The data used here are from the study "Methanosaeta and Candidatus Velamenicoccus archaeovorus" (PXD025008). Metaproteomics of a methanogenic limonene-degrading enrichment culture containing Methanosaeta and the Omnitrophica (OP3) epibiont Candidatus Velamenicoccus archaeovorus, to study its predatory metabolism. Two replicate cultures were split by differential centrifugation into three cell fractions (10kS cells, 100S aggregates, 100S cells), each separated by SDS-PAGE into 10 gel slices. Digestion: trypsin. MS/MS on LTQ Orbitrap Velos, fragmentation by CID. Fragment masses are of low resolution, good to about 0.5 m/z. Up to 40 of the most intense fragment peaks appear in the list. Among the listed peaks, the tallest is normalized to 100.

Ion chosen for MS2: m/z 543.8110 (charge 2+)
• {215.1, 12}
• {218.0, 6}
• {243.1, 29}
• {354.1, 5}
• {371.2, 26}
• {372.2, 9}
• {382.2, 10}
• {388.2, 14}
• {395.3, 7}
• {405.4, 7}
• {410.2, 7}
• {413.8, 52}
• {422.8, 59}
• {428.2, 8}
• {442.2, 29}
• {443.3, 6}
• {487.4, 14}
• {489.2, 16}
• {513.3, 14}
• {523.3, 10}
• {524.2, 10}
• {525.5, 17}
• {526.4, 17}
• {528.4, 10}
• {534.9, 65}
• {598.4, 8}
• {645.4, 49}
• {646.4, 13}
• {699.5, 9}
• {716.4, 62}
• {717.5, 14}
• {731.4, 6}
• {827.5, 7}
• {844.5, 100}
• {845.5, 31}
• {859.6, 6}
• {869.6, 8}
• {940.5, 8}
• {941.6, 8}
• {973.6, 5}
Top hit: IEQAVGTGLAK
Match probability: 0.99
Modified residues: none; Formula: C47H83N13O16; Theoretical neutral mass: 1085.6081 Da; Precursor error: -0.6 ppm; Share of listed intensity explained: 87%; Cleavages seen: 8 of 10; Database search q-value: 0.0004; Observed mass: 1085.607 Da; Order not fixed by the main ion series: V5-G6, G8-L9
Peak annotations: y9 at 844.5 | p-H2O 2+ at 534.9 | y8 at 716.4 | y9 2+ at 422.8 | y9-H2O 2+ at 413.8 | y7 at 645.4 | y9 M+1 at 845.5 | b4 at 442.2 | b2 at 243.1 | b3 at 371.2 | y5 at 489.2 | y4 at 388.2 | a5 at 513.3 | y8 M+1 at 717.5 | y10 2+ at 487.4 | y7 M+1 at 646.4 | a2 at 215.1 | b5-NH3 at 524.2 | b5-H2O at 523.3 | b7 at 699.5 | b3 M+1 at 372.2 | b10 at 940.5 | b6 at 598.4 | b9 at 869.6 | y9-NH3 at 827.5 | y2 at 218.0 | b4 M+1 at 443.3 | b3-NH3 at 354.1 | y10 at 973.6